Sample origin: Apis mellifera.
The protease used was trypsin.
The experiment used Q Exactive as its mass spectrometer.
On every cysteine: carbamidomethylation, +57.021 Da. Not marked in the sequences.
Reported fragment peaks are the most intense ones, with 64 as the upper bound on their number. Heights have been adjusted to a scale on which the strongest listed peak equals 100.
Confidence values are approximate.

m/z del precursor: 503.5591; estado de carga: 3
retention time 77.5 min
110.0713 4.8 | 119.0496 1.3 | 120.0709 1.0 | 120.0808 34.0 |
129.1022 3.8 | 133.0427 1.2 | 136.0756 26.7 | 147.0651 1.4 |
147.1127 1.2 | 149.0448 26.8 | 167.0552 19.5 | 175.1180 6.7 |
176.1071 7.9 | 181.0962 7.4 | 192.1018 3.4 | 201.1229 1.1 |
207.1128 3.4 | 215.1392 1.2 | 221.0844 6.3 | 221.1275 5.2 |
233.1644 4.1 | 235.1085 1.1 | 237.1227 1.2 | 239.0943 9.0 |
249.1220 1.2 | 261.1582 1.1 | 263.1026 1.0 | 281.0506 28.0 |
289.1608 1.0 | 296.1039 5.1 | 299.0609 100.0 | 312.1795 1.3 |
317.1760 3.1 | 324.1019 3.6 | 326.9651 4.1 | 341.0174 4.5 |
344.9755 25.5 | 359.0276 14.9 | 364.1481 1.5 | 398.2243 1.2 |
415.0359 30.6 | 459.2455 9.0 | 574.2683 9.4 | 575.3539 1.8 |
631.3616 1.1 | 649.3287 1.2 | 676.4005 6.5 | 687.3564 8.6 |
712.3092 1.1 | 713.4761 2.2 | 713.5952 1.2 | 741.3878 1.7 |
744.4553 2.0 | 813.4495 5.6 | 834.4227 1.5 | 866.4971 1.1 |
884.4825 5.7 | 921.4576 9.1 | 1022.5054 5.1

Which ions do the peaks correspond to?
110.0713 immonium H; 120.0808 immonium F; 133.0427 immonium C(cam); 136.0756 immonium Y; 175.1180 y1; 296.1039 a2; 312.1795 y2; 324.1019 b2; 459.2455 y3; 574.2683 y4; 687.3564 y5; 834.4227 y6; 921.4576 y7; 1022.5054 y8

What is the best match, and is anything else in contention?
YCYTSFLDFHR (very strong, 99%)

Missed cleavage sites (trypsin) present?
None present.

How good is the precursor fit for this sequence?
m/z (calc) = 503.5591; error = 0.0 ppm.

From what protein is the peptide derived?
Cytochrome c oxidase subunit (100359409, A0A7M6US06), residues 38 to 48.

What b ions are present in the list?
b2.